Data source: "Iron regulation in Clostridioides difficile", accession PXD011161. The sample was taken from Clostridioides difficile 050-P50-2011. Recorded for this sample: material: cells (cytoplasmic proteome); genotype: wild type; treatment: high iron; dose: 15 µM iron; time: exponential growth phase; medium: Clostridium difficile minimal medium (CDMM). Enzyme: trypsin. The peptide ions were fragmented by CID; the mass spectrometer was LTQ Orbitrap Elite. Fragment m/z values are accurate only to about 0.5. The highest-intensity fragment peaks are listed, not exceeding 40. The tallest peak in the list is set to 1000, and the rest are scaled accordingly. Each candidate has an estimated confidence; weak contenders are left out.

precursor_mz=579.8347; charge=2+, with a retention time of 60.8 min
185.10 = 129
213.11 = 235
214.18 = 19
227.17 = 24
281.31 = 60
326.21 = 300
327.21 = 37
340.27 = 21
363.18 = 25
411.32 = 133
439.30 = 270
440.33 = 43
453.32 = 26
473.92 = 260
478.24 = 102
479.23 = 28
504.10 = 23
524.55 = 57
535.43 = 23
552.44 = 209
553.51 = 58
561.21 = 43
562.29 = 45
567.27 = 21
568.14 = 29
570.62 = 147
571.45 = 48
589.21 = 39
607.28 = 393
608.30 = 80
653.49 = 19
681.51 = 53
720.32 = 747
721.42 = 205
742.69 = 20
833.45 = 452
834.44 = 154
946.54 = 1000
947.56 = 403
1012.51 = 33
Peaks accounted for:
363.18 → y3
478.24 → y4
607.28 → y5
720.32 → y6
833.45 → y7
946.54 → y8
473.92 → y8^2
213.11 → b2
326.21 → b3
439.30 → b4
552.44 → b5
681.51 → b6
1012.51 → b9
589.21 → y5-18
535.43 → b5-17
185.10 → a2
411.32 → a4
653.49 → a6
570.62 → p-18^2
440.33 → b4 M+1
479.23 → y4 M+1
553.51 → b5 M+1
608.30 → y5 M+1
721.42 → y6 M+1
834.44 → y7 M+1
947.56 → y8 M+1
ID: LVLLIEDTDK - 0.99
Chemical formula: C52H91N11O18 | Mass error: +0.4 ppm | Backbone bonds with an ion: 7 of 9 | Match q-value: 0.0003 | Source protein: DUF5724 domain-containing protein (NCTC13307_00361, A0A381I695) | Residues: 110-119 | Order taken from the database: L1-V2, T8-D9